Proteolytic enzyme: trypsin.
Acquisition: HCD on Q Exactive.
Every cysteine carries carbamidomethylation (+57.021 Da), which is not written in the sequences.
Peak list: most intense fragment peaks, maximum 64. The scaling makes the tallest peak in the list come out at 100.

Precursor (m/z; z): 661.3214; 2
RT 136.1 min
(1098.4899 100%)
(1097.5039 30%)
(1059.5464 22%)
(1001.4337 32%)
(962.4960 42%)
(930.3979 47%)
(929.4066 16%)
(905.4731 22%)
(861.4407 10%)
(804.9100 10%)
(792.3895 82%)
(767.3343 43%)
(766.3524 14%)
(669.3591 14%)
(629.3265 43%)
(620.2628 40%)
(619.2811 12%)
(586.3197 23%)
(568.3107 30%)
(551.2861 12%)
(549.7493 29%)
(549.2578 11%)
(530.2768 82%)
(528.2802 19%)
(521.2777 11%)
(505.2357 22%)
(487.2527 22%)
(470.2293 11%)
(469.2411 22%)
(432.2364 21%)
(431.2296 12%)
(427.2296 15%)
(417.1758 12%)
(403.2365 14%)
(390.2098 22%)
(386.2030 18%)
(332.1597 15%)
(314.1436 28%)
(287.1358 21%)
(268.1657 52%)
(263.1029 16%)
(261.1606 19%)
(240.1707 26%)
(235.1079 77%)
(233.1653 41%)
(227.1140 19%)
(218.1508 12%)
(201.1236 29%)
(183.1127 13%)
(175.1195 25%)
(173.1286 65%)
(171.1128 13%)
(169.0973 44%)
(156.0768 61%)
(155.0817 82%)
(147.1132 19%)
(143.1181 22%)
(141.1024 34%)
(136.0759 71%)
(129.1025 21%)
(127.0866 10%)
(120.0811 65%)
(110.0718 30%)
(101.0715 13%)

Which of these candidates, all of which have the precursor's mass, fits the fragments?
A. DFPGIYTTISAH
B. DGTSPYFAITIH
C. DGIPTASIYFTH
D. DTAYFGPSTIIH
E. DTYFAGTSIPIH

(A)
How many b and y ions does each candidate match? 13 for A, 1 for B, 2 for C, 1 for D and 1 for E.

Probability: 0.99
Explained peaks: 792.39 = y7, 530.28 = y10 2+, 235.11 = a2, 136.08 = imm Y, 120.08 = imm F, 156.08 = y1, 268.17 = internal-PGI, 629.33 = y6, 962.50 = y9, 110.07 = imm H, 314.14 = y3, 905.47 = y8, 1059.55 = y10, 227.11 = y2, 528.28 = y5, 263.10 = b2, 427.23 = y4, 332.16 = a3, 417.18 = b4, 431.23 = internal-PGIY, 521.28 = y10-H2O 2+